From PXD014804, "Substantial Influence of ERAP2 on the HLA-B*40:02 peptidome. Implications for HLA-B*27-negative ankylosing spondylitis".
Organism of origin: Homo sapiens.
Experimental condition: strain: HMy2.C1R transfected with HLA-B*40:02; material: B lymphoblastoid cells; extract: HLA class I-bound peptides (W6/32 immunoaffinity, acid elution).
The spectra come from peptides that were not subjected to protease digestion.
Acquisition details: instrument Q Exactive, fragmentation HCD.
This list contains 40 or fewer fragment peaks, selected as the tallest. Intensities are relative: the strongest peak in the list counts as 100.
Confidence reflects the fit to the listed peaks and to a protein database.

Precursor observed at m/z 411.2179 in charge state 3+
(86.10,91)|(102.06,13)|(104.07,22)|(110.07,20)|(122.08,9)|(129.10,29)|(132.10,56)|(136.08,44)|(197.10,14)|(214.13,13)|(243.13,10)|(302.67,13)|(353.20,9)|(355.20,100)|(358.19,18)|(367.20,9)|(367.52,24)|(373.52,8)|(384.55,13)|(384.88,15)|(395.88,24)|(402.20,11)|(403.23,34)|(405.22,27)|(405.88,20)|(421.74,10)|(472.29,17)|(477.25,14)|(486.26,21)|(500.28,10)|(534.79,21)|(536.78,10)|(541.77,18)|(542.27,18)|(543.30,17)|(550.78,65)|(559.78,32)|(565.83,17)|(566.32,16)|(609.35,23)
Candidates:
1) YERKKHEEL (firm)
PTMs: none
Chemical formula: C54H86N16O17
Theoretical neutral mass: 1230.6357 Da
Mass error: -3.1 ppm
Bonds covered: 5 of 8
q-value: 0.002
Organism: Homo sapiens
Observed mass: 1230.632 Da
Matched peaks: 86.10: imm L/I | 102.06: imm E | 110.07: imm H | 132.10: y1 | 136.08: imm Y | 243.13: y2-H2O | 353.20: b5²⁺ | 405.22: precursor-H2O³⁺ | 421.74: b6²⁺ | 477.25: b7-H2O²⁺ | 486.26: b7²⁺ | 534.79: y8²⁺ | 541.77: b8-H2O²⁺ | 542.27: b8-NH3²⁺ | 550.78: b8²⁺